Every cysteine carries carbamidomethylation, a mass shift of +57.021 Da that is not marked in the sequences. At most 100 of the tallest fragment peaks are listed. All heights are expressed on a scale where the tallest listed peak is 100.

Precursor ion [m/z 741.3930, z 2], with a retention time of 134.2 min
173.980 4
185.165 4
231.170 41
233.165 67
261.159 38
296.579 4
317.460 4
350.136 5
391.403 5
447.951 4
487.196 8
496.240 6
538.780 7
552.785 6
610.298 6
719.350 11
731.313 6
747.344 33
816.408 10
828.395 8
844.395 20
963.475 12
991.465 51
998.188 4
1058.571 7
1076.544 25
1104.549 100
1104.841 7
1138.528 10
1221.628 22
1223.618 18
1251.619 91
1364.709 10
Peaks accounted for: 1104.55 [b9+] | 1251.62 [b10+] | 233.17 [a2+] | 991.47 [b8+] | 231.17 [y2+] | 261.16 [b2+] | 747.34 [b6+] | 1221.63 [y10+] | 844.40 [b7+] | 1223.62 [a10+] | 963.48 [a8+] | 719.35 [a6+] | 1364.71 [b11+] | 816.41 [a7+] | 487.20 [int YADH] | 1058.57 [y9+] | 552.79 [b9++] | 496.24 [b8++] | 350.14 [int YAD]
Peptide: LFYADHPFIFLV (prob. 0.99)
Formula: C77H104N14O16
Precursor mass error: -2.7 ppm
Share of listed intensity explained: 85%
Backbone bonds with an ion: 8 of 11
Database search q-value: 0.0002
Measured neutral mass: 1480.771 Da
Cleavage: one end was not made by the enzyme
Order not shown by the fragments: L1-F2, A4-H6

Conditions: Origin (species): Cricetulus griseus. Cells were lysed in RIPA buffer with sonication, then digested with trypsin by semi-automated SP3. Peptides were separated by nano C18 reversed-phase LC with a 150 min gradient and analysed by Orbitrap DDA (top 20 HCD) in positive mode. Sample conditions: strain: CHO-K1 (monoclonal antibody producing); material: cells; medium: SFM-II; treatment: 37 °C (no shift). Proteolytic enzyme: trypsin. Acquired on Orbitrap Eclipse with HCD.